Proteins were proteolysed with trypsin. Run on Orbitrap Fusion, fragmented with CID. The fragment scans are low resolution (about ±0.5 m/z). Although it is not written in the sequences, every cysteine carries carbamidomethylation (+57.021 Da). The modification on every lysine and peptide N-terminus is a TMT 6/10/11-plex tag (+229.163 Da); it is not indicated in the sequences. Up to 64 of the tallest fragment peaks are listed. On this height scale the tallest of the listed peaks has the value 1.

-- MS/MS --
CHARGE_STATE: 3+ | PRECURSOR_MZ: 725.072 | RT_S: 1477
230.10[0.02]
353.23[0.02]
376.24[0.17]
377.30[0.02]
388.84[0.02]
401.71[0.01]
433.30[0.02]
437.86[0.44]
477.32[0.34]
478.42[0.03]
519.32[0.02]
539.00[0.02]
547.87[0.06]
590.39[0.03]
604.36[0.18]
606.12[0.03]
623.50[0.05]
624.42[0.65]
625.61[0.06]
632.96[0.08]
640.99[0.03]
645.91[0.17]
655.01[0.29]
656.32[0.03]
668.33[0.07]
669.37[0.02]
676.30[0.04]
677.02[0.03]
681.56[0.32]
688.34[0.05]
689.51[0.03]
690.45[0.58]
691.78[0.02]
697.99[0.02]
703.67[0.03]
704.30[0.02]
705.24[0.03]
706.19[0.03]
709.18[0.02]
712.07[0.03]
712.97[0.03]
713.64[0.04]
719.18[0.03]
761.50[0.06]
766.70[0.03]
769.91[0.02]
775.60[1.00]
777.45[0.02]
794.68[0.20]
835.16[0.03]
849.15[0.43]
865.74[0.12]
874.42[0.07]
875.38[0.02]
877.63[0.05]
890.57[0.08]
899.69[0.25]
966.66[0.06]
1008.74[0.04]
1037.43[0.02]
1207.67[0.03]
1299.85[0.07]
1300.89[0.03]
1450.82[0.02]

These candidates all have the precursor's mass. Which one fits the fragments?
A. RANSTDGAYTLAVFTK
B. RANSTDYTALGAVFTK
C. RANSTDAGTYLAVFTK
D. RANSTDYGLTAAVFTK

The answer is D, RANSTDYGLTAAVFTK. b and y ions matched: 13 for A, 14 for B, 12 for C and 21 for D.

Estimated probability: 0.99
Assignments: 376.24 = y1 | 377.30 = y1 M+1 | 437.86 = b6(2+) | 477.32 = y2 | 478.42 = y2 M+1 | 519.32 = b7(2+) | 547.87 = b8(2+) | 604.36 = b9(2+) | 624.42 = y3 | 625.61 = y3 M+1 | 645.91 = b10-H2O(2+) | 655.01 = b10(2+) | 681.56 = b11-H2O(2+) | 690.45 = b11(2+) | 719.18 = precursor-H2O(3+) | 775.60 = b13(2+) | 777.45 = y5-NH3 | 794.68 = y5 | 849.15 = b14(2+) | 865.74 = y6 | 874.42 = b6 | 875.38 = b6 M+1 | 890.57 = b15-H2O(2+) | 899.69 = b15(2+) | 966.66 = y7 | 1207.67 = b9 | 1299.85 = y10 | 1300.89 = y10 M+1 | 1450.82 = b12